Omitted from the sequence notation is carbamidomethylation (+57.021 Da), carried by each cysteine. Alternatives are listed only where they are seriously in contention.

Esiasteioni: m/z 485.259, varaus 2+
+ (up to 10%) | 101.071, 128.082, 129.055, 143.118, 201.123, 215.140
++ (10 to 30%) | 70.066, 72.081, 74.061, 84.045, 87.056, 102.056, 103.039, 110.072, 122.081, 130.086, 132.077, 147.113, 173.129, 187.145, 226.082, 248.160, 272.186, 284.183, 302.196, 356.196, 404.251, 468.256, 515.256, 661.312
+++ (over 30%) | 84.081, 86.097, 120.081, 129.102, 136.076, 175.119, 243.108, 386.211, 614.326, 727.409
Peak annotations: 175.12 -> y1 +R; 386.21 -> y3 +PN; 515.26 -> y4 +E; 614.33 -> y5 +V; 727.41 -> y6 +L; 243.11 -> b2 +NQ; 356.20 -> b3 +L; 226.08 -> b2-NH3; 87.06 -> a1; 70.07 -> imm P; 72.08 -> imm V; 84.05 -> imm E-H2O; 86.10 -> imm L/I; 101.07 -> imm Q; 102.06 -> imm E
Match: NQLVEPNR 0.99
PTMs: none | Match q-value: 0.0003 | Protein: Mediator of RNA polymerase II transcription subunit 18 (SRB5, P32585) | Protein positions: 56-63 | Organism: Saccharomyces cerevisiae | Precursor neutral mass: 968.503 Da

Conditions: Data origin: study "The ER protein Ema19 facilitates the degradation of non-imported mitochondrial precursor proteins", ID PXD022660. Organisms in this study: Chlamydomonas reinhardtii and Saccharomyces cerevisiae. The sample: material: cell lysate; medium: full medium with 2% glucose; extract: GFP-Trap co-immunoprecipitation, on-bead tryptic digest. The protease here was trypsin. Instrument | Q Exactive HF. Note that fragments of known charge are reported as if singly charged.